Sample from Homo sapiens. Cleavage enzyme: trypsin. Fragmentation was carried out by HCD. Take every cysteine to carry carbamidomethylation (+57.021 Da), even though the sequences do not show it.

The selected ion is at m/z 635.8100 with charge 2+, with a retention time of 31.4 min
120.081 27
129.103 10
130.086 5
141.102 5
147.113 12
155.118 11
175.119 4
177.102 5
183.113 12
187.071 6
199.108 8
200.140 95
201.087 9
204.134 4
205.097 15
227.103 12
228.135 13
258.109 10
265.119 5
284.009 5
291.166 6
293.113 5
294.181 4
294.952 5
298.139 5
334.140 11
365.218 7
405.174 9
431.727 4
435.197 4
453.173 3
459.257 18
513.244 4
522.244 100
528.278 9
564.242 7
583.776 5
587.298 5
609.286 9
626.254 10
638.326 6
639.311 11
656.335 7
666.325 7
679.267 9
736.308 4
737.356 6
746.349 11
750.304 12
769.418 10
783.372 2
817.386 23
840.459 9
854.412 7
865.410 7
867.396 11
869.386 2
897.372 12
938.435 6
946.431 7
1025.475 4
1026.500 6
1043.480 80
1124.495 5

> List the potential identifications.
NIPEAHQ[+0.9840]DAFK (confidence 0.99)

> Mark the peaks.
120.081: Imm-F, 129.103: y1-H2O, 130.086: y1-NH3, 147.113: y1, 187.071: internal-DA, 199.108: internal-PE-CO, 200.140: a2, 201.087: internal-EA, 227.103: internal-PE, 228.135: b2, 294.181: y2, 298.139: internal-PEA, 334.140: internal-DAF, 365.218: y3, 435.197: internal-PEAH, 453.173: internal-AHQ[+0.9840]D, 513.244: y9-H2O++, 522.244: y9++, 564.242: internal-PEAHQ[+0.9840], 609.286: y5, 679.267: internal-PEAHQ[+0.9840]D, 746.349: y6, 817.386: y7, 946.431: y8, 1025.475: y9-H2O, 1043.480: y9, 1124.495: b10

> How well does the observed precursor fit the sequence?
Calculation gives m/z 635.8068, hence an error of +5.1 ppm.

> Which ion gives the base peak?
The peak at m/z 522.244 belongs to y9++, i.e. the last 9 residues (PEAHQDAFK), charge 2+.